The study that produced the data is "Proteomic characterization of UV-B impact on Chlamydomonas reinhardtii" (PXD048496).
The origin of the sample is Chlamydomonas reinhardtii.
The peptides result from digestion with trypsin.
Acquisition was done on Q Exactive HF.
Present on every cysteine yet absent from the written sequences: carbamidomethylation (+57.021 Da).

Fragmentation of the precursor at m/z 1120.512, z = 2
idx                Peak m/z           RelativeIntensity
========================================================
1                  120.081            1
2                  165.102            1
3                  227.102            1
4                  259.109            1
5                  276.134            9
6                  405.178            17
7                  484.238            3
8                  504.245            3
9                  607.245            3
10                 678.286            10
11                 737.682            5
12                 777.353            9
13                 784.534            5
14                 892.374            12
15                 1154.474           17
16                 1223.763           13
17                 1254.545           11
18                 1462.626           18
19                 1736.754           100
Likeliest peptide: FQEVPETGVVFDDVAGCDGAK (prob. 90%)
Modified residues: only the fixed ones; Calculated mass: 2239.0103 Da; Cleavages seen: 8 of 20; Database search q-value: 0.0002; Source protein: AAA+ ATPase domain-containing protein (CHLRE_12g485800v5, A8IL08); Measured neutral mass: 2239.009 Da; Order taken from the database: F1-Q2, P5-V10, F11-D12, G16-K21
Interpreted peaks: 607.245 y(6), 678.286 y(7), 777.353 y(8), 892.374 y(9), 1154.474 y(11), 1736.754 y(17), 276.134 b(2), 405.178 b(3), 504.245 b(4), 259.109 b(2)-NH3, 227.102 int PE, 484.238 int PETGV, 120.081 immonium F